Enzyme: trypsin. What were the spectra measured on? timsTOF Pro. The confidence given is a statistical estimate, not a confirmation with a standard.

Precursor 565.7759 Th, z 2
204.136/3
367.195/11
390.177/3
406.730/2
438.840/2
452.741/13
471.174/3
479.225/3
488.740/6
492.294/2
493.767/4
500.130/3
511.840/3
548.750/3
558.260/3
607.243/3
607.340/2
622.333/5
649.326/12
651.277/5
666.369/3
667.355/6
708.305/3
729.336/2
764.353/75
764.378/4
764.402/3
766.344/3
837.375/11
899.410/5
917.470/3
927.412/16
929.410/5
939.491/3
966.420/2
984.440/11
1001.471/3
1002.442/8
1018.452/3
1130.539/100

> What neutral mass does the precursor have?
By the relation M = (m/z − 1.00728) × 2, M is 1129.537 Da.

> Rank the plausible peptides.
LYRSEDYGK
Confidence in the match: 99%

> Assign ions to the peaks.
{"204.136": "y2", "367.195": "y3", "649.326": "b5", "764.353": "b6", "837.375": "y7-NH3", "927.412": "b7", "966.420": "b8-H2O", "984.440": "b8", "1130.539": "parent"}